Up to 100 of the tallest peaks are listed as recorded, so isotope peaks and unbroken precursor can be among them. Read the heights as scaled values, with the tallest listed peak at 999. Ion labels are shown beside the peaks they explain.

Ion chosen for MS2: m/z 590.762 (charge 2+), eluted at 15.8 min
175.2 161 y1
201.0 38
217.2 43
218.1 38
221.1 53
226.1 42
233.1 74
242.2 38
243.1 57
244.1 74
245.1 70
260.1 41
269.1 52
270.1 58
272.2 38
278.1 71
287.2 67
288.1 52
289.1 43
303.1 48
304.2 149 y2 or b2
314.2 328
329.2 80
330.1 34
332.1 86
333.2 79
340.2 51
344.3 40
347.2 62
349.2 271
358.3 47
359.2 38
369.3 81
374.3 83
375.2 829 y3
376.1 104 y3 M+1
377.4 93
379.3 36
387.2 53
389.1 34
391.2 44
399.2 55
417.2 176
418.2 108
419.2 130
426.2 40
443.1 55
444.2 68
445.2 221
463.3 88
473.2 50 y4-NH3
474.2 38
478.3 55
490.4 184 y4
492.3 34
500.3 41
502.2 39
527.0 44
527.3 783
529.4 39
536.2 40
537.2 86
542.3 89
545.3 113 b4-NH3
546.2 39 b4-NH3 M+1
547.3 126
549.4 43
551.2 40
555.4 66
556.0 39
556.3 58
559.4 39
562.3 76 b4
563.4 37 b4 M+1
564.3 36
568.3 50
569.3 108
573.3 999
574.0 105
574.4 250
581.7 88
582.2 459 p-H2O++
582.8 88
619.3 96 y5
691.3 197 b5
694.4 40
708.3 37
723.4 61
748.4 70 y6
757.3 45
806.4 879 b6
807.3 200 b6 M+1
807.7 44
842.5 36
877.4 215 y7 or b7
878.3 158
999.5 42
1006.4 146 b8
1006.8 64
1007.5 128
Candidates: {"FREEEDAER": 0.99}
Formula: C48H73N15O20; Theoretical neutral mass: 1179.5156 Da; Matched intensity: 35%; Bond coverage: 5 of 8; Protein: Uncharacterized protein (AB1Y20_016725, A0AB34I945); Residues: 116-124; Protein's organism: Prymnesium parvum; Neutral mass: 1179.509 Da; Stretches of unproven order: F1-E3, A7-E8

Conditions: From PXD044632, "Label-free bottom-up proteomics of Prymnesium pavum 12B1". The biological source of the sample is Prymnesium parvum. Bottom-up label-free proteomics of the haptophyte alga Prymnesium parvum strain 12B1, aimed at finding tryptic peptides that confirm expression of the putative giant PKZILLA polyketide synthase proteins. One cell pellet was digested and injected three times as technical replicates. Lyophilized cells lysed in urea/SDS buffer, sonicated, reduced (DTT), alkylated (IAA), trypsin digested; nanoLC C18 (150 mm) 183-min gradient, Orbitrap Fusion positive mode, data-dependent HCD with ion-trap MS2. Experimental condition: strain: 12B1; material: lyophilized cell pellet; extract: tryptic peptides (urea/SDS lysate). Proteins were digested with trypsin. The instrument in this experiment was Orbitrap Fusion; ions were fragmented by CID. Expect fragment mass errors of up to 0.5 m/z.